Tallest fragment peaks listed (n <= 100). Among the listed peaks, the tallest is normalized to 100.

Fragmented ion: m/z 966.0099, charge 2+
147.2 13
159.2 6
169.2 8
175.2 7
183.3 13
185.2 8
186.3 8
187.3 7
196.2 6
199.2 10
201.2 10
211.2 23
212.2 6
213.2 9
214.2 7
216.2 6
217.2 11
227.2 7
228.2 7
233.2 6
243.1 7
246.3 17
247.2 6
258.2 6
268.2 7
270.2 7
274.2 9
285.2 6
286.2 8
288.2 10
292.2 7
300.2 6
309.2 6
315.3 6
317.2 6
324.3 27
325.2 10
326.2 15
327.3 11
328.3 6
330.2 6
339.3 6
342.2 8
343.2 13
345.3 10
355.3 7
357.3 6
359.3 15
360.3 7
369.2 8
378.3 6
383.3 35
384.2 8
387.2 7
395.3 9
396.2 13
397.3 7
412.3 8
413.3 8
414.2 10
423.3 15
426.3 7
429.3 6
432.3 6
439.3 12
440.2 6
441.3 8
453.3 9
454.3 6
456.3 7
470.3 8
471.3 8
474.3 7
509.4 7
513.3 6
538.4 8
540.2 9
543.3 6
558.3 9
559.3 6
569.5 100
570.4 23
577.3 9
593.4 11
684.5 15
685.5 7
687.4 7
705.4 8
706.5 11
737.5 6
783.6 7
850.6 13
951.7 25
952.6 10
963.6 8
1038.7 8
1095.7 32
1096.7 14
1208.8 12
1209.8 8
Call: GSSEAGSFIGSPAVDPLIVK, probability 0.99
Molecular formula: C86H139N21O29 | Intensity explained: 36% | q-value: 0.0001 | Protein: Zinc finger CCCH domain-containing protein 11A (LOC551279, A0A7M7GRJ3) | Residues the ladder does not order: G1-S3, E4-A5, G6-F8, P12-A13, P16-L17
Peaks accounted for: 569.5 = y5; 1095.7 = y11; 951.7 = y9; 570.4 = y5 M+1; 246.3 = y2; 359.3 = y3; 684.5 = y6; 1096.7 = y11 M+1; 850.6 = y17²⁺; 147.2 = y1; 343.2 = b4-H2O; 1208.8 = y12; 952.6 = y9 M+1; 414.2 = b5-H2O; 558.3 = b7-H2O; 342.2 = y3-NH3; 705.4 = b8-H2O; 1038.7 = y10; 1209.8 = y12 M+1; 228.2 = y2-H2O; 685.5 = y6 M+1; 783.6 = y7; 432.3 = b5

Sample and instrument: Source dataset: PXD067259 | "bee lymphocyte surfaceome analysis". The sample derives from Apis mellifera. Recorded for this sample: material: hemocytes; extract: cell-surface tryptic shaving peptides. Digested with trypsin. Fragment spectra were generated by HCD and measured on Orbitrap Exploris 240. Fragment masses are of low resolution, good to about 0.5 m/z.